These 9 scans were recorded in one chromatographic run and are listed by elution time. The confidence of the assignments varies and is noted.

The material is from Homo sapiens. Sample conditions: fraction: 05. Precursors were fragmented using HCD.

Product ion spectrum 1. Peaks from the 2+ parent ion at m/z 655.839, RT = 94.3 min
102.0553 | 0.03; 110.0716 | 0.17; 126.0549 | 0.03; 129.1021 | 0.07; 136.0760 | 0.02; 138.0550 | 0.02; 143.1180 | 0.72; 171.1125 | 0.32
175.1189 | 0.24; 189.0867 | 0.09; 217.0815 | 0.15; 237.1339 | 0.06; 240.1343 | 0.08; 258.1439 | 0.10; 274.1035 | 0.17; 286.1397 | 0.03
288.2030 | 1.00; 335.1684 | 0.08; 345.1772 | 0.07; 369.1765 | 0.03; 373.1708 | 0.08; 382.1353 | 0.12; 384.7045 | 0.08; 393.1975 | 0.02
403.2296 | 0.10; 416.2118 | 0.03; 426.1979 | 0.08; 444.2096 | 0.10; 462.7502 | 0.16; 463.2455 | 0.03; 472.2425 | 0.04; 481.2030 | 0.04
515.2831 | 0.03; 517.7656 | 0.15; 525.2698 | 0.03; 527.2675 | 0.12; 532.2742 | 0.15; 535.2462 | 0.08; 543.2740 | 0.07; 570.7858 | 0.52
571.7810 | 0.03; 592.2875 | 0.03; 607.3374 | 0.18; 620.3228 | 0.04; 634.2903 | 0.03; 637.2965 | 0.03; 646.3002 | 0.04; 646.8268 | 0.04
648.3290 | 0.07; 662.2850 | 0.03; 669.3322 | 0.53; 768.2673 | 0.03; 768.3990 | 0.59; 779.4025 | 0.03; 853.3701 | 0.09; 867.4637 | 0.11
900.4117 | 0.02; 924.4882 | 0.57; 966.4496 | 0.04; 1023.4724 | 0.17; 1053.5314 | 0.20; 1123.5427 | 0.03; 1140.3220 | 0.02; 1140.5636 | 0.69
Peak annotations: {"175.12": "y1 +R", "288.20": "y2 +L", "403.23": "y3 +D", "532.27": "y4 +E", "669.33": "y5 +H", "768.40": "y6 +V", "384.70": "y6++", "867.46": "y7 +V", "924.49": "y8 +G", "462.75": "y8++", "1053.53": "y9 +E", "527.27": "y9++", "1140.56": "y10 +S", "570.79": "y10++", "620.32": "y11++ +V", "171.11": "b2 +AV", "258.14": "b3 +S", "444.21": "b5 +EG", "543.27": "b6 +V", "779.40": "b8 +VH", "1023.47": "b10 +ED", "1123.54": "y10-NH3", "240.13": "b3-H2O", "369.18": "b4-H2O", "426.20": "b5-H2O", "525.27": "b6-H2O", "143.12": "a2", "416.21": "a5", "515.28": "a6", "646.83": "parent-H2O++", "189.09": "SE-CO internal", "217.08": "SE internal", "237.13": "VH internal", "274.10": "SEG internal", "286.14": "EGV internal", "373.17": "VSEG internal", "382.14": "HED internal", "481.20": "VHED internal", "102.06": "immonium E", "110.07": "immonium H"}
Suggested sequence: AVSEGVVHEDLR
Confidence: 0.99
Other possibilities: none close
Monoisotopic mass: 1309.6626 Da

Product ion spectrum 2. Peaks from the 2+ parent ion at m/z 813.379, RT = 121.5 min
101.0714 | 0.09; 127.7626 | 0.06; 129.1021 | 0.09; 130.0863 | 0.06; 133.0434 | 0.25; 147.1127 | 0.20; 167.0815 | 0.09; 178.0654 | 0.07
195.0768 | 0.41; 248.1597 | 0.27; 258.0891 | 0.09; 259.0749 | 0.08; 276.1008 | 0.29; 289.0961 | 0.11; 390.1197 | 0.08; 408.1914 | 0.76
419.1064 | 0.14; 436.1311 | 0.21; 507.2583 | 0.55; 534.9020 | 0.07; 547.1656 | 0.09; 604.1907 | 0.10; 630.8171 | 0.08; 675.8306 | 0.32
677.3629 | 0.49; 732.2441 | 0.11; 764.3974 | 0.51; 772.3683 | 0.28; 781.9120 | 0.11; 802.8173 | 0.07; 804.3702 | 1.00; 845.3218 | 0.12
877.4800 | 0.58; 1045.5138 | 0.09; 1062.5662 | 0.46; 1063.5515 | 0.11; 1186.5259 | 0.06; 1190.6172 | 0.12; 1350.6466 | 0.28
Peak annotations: {"147.11": "y1 +K", "248.16": "y2 +T", "408.19": "y3 +C(cam)", "507.26": "y4 +V", "677.36": "y6 +GI", "764.40": "y7 +S", "877.48": "y8 +L", "1062.57": "y10 +GQ", "1190.62": "y11 +Q", "1350.65": "y12 +C(cam)", "675.83": "y12++", "276.10": "b2 +QM(ox)", "436.13": "b3 +C(cam)", "129.10": "y1-H2O", "130.09": "y1-NH3", "258.09": "b2-H2O", "259.07": "b2-NH3", "419.11": "b3-NH3", "547.17": "b4-NH3", "732.24": "b6-NH3", "845.32": "b7-NH3", "101.07": "a1", "804.37": "parent-H2O++", "289.10": "C(cam)Q internal", "133.04": "immonium C(cam)"}
Suggested sequence: QM(ox)C(cam)QGQLSGIVC(cam)TK
Confidence: 0.99
Other possibilities: none close
Monoisotopic mass: 1624.7371 Da

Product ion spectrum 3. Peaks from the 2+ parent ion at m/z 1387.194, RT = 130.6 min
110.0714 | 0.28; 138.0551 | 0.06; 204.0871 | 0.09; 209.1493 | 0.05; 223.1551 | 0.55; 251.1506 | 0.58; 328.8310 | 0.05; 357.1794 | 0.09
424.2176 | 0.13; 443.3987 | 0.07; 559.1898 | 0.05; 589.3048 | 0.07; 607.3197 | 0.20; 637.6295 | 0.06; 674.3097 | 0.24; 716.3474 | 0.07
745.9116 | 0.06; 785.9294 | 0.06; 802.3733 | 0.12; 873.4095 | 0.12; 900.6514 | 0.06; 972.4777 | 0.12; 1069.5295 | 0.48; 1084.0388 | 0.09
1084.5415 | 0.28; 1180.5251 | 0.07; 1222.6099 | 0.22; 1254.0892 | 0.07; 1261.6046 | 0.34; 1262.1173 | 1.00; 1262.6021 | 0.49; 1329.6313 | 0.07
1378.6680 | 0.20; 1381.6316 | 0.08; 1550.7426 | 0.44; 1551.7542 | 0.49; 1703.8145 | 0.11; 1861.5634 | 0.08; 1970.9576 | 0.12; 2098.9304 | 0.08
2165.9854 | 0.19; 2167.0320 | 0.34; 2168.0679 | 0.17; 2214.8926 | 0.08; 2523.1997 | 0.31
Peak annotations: {"424.22": "y4", "674.31": "y6 +SY", "802.37": "y7 +Q", "873.41": "y8 +A", "972.48": "y9 +V", "1069.53": "y10 +P", "1551.75": "y14", "1970.96": "y17 +YQQ", "2167.03": "y19 +PV", "1084.04": "y19++", "2523.20": "y23", "1262.12": "y23++", "251.15": "b2 +HI", "607.32": "b6", "1222.61": "b11", "589.30": "b6-H2O", "223.16": "a2", "1378.67": "parent-NH3++", "357.18": "PTSA internal", "110.07": "immonium H"}
Suggested sequence: HIPTSAPVYQQPQQ(deam)QPVAQSYGGYK
Confidence: 0.30
Other possibilities: HIPTSAPVYQQPQ(deam)QQPVAQSYGGYK (confidence 0.30); HIPTSAPVYQQPQQQ(deam)PVAQSYGGYK (confidence 0.20); HIPTSAPVYQQPQQQPVAQSYGGYK as its M+1 isotope (confidence 0.10)

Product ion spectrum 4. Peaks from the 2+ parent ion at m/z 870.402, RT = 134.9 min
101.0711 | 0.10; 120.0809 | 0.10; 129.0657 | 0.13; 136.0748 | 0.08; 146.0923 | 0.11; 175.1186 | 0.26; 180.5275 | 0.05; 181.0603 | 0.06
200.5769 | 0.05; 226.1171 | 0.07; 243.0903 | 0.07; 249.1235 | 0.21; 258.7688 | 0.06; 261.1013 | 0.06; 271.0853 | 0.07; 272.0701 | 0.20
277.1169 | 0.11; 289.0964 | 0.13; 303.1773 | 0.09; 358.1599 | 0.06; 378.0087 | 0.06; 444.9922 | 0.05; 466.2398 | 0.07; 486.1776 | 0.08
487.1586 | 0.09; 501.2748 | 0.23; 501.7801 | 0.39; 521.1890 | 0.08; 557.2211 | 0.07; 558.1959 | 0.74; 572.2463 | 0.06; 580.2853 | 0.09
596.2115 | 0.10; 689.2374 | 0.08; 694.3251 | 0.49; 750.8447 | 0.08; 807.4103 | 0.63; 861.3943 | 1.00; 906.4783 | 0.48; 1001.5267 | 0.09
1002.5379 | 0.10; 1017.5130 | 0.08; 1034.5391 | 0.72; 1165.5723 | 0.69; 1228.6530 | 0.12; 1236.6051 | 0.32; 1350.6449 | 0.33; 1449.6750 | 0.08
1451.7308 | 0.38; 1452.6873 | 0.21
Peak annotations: {"175.12": "y1 +R", "303.18": "y2 +Q", "466.24": "y3 +Y", "580.29": "y4 +N", "694.33": "y5 +N", "807.41": "y6 +I", "906.48": "y7 +V", "1034.54": "y8 +Q", "1165.57": "y9 +M", "1236.61": "y10 +A", "1350.64": "y11 +N", "289.10": "b2 +QC(cam)", "1017.51": "y8-NH3", "271.09": "b2-H2O", "272.07": "b2-NH3", "486.18": "b4-H2O", "487.16": "b4-NH3", "558.20": "b5-NH3", "689.24": "b6-NH3", "101.07": "a1", "261.10": "a2", "861.39": "parent-H2O++", "136.07": "immonium Y"}
Suggested sequence: QC(cam)TNAMQVINNYQR
Confidence: 0.99
Other possibilities: none close
Monoisotopic mass: 1738.7879 Da

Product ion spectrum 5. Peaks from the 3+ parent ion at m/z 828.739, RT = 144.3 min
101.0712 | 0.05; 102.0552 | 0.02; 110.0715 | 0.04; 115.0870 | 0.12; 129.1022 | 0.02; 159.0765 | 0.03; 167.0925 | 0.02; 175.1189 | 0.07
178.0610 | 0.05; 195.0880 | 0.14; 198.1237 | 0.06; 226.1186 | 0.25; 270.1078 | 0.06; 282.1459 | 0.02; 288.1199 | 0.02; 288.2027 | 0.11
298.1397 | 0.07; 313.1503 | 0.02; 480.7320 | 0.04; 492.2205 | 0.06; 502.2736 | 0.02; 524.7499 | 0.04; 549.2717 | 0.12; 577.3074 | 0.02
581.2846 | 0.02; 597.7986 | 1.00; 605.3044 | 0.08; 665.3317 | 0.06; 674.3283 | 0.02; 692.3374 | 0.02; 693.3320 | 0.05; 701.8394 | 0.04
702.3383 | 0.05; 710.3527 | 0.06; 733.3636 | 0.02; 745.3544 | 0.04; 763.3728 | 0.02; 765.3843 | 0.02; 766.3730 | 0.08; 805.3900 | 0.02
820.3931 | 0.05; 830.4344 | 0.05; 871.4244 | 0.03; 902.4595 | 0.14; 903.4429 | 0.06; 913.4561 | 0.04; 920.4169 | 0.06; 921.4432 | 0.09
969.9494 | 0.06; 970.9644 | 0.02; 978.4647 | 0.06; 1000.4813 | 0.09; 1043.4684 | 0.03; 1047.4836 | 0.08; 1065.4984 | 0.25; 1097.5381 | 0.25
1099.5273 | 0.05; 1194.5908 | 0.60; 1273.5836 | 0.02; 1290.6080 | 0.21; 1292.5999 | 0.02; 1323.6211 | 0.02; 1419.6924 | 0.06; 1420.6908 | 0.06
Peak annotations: {"175.12": "y1 +R", "502.27": "y4 +AQQ", "665.33": "y5 +Y", "913.46": "y7 +FT", "1000.48": "y8 +S", "1097.54": "y9 +P", "549.27": "y9++", "1194.59": "y10 +P", "597.80": "y10++", "1419.69": "y12 +PQ", "710.35": "y12++", "195.09": "b2 +GH", "492.22": "b5 +PEA", "605.30": "b6 +L", "692.34": "b7 +S", "763.37": "b8 +A", "820.39": "b9 +G", "921.44": "b10 +T", "978.46": "b11 +G", "1065.50": "b12 +S", "1290.61": "b14 +PQ", "701.84": "y12-NH3++", "674.33": "b7-H2O", "480.73": "b11-H2O++", "1047.48": "b12-H2O", "1273.58": "b14-NH3", "167.09": "a2", "577.31": "a6", "159.08": "SA internal", "198.12": "PQ-CO internal", "226.12": "PQ internal", "282.15": "PPS internal", "298.14": "PEA internal", "313.15": "SPQ internal", "101.07": "immonium Q", "102.06": "immonium E", "110.07": "immonium H", "702.34": "y12-NH3++ isotope", "1420.69": "y12 isotope"}
Suggested sequence: GHPEALSAGTGSPQPPSFTYAQQR
Confidence: 0.99
Other possibilities: none close
Monoisotopic mass: 2483.1829 Da

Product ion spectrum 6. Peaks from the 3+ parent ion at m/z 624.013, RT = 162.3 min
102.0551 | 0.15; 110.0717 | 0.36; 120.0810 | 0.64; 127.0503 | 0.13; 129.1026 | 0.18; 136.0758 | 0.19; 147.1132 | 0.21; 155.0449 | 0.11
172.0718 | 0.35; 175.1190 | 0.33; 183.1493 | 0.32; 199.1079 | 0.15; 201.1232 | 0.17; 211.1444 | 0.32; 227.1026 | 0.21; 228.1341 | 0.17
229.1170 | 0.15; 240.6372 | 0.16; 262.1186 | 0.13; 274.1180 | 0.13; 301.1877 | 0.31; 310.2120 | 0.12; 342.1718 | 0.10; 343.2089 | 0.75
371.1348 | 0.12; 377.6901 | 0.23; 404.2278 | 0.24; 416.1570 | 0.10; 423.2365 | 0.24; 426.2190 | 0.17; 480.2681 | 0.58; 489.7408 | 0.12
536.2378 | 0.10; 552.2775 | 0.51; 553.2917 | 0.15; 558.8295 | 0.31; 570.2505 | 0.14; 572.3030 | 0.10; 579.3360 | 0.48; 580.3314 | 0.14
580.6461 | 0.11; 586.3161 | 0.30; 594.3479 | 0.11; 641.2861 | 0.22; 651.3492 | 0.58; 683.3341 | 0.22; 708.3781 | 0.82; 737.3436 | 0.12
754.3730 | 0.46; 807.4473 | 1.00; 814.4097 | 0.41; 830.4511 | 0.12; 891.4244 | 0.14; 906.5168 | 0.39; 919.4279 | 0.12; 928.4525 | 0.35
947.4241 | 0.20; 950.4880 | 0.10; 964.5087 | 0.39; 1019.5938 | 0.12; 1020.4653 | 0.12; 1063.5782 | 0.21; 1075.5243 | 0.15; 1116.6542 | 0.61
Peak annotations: {"175.12": "y1 +R", "343.21": "y3 +PA", "480.27": "y4 +H", "240.64": "y4++", "579.34": "y5 +V", "708.38": "y6 +E", "807.45": "y7 +V", "404.23": "y7++", "906.52": "y8 +V", "1019.59": "y9 +L", "1116.65": "y10 +P", "558.83": "y10++", "594.35": "y11++ +A", "830.45": "y15++", "586.32": "y16+++ +P", "211.14": "b2 +LP", "683.33": "b6", "754.37": "b7 +A", "964.51": "b9 +PL", "1063.58": "b10 +V", "737.34": "b7-NH3", "183.15": "a2", "199.11": "PE-CO internal", "201.12": "VE-CO internal", "227.10": "PE internal", "229.12": "VE internal", "310.21": "PLV internal", "570.25": "PETNQ internal", "641.29": "PETNQA internal", "102.06": "immonium E", "110.07": "immonium H"}
Suggested sequence: LPETNQAPLVVEVHPAR
Confidence: 0.98
Other possibilities: none close
Monoisotopic mass: 1869.0108 Da

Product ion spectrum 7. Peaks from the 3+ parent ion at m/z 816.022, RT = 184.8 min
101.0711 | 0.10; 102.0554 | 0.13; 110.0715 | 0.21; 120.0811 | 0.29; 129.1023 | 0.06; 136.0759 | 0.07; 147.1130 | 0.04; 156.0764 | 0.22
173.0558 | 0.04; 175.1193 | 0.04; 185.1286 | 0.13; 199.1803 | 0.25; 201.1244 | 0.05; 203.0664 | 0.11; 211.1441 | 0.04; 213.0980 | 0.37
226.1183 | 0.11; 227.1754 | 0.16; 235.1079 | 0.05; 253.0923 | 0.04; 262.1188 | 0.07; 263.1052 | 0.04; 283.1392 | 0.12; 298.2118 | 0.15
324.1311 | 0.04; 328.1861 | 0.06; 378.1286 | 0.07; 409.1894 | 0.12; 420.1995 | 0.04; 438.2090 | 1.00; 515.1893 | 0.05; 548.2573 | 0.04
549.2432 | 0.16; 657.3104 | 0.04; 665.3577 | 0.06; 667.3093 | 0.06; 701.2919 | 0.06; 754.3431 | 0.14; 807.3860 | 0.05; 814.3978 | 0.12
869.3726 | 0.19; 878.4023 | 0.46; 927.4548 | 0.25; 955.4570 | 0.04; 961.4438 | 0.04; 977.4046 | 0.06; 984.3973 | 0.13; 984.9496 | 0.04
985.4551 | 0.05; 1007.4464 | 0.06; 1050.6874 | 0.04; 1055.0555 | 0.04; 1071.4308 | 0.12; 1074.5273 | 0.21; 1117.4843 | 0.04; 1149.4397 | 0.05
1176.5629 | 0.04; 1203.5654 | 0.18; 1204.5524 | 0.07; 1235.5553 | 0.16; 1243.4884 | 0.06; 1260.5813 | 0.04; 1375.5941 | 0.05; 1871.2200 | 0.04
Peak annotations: {"156.08": "y1 +H", "213.10": "y2 +G", "438.21": "y4 +PQ", "667.31": "y6 +TQ", "754.34": "y7 +S", "869.37": "y8 +D", "984.40": "y9 +D", "1071.43": "y10 +S", "1243.49": "y12 +GD", "227.18": "b2 +LL", "665.36": "b6", "927.45": "b8 +FD", "1074.53": "b9 +F", "1203.57": "b10 +E", "1260.58": "b11 +G", "1375.59": "b12 +D", "1117.48": "b20++", "324.13": "y3-NH3", "420.20": "y4-H2O", "549.24": "y5-NH3", "199.18": "a2", "173.06": "GD internal", "201.12": "LS internal", "203.07": "DS internal", "226.12": "QP internal", "253.09": "HD internal", "283.14": "PQG internal", "378.13": "DFD internal", "515.19": "HDFD internal", "101.07": "immonium Q", "102.06": "immonium E", "110.07": "immonium H", "120.08": "immonium F"}
Suggested sequence: LLSVHDFDFEGDSDDSTQPQGH
Confidence: 0.99
Other possibilities: none close
Monoisotopic mass: 2445.0357 Da

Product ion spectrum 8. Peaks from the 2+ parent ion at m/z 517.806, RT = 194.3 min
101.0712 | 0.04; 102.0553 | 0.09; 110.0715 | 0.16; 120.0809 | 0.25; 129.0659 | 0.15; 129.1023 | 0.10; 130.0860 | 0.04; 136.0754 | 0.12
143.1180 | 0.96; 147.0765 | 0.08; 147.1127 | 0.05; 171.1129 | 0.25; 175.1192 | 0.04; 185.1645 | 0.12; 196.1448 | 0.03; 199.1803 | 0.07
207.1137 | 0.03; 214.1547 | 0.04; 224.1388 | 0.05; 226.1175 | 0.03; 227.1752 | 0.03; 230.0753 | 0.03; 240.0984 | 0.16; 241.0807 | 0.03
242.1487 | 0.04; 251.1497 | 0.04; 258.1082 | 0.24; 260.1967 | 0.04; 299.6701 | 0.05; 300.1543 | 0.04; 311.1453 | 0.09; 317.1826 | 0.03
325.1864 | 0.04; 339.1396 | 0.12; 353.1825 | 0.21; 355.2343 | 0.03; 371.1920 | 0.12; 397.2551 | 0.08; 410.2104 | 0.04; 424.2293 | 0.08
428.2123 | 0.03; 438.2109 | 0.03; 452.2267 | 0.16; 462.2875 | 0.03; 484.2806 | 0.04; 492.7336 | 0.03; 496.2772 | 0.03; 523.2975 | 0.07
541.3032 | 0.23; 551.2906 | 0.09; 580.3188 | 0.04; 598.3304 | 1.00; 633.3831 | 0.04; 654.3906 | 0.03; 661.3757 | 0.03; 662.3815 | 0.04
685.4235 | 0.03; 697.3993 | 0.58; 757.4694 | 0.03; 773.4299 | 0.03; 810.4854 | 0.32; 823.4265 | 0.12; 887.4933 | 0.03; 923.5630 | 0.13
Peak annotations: {"147.11": "y1 +K", "260.20": "y2 +L", "397.26": "y3 +H", "541.30": "y5 +GS", "598.33": "y6 +G", "299.67": "y6++", "697.40": "y7 +V", "810.49": "y8 +L", "923.56": "y9 +L", "462.29": "y9++", "129.10": "y1-H2O", "130.09": "y1-NH3", "523.30": "y5-H2O", "580.32": "y6-H2O", "207.11": "b2-H2O", "339.14": "GGSH internal", "101.07": "immonium Q", "110.07": "immonium H"}
Suggested sequence: (pyro)-QLLVGGSHLK
Confidence: 0.99
Other possibilities: none close
Monoisotopic mass: 1033.5920 Da

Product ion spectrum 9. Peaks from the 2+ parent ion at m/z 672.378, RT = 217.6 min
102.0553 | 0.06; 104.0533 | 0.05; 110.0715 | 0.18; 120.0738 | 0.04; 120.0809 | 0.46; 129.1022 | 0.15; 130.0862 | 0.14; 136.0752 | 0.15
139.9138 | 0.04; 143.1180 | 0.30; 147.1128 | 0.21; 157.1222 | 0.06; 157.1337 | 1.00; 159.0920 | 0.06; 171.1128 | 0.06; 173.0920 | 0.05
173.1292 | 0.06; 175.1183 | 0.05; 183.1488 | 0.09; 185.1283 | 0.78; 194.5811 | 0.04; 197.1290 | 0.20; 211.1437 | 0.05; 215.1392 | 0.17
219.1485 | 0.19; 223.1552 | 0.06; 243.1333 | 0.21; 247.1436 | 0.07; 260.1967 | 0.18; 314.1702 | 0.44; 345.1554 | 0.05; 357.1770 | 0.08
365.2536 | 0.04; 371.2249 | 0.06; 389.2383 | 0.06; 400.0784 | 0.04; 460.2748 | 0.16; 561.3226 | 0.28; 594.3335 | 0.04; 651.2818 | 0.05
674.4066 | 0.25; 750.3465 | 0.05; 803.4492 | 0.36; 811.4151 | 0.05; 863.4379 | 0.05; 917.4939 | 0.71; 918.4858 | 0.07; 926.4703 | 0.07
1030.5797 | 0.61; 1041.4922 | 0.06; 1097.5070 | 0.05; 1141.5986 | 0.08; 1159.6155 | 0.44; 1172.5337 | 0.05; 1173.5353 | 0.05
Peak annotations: {"147.11": "y1 +K", "260.20": "y2 +L", "389.24": "y3 +E", "460.27": "y4 +A", "561.32": "y5 +T", "674.41": "y6 +L", "803.45": "y7 +E", "917.49": "y8 +N", "1030.58": "y9 +L", "1159.62": "y10 +E", "185.13": "b2 +AL", "314.17": "b3 +E", "129.10": "y1-H2O", "130.09": "y1-NH3", "371.22": "y3-H2O", "1141.60": "y10-H2O", "157.13": "a2", "173.09": "TA internal", "197.13": "LT-H2O internal", "215.14": "LT internal", "243.13": "LE internal", "357.18": "ELN internal", "102.06": "immonium E"}
Suggested sequence: ALELNELTAELK
Confidence: 0.99
Other possibilities: none close
Monoisotopic mass: 1342.7344 Da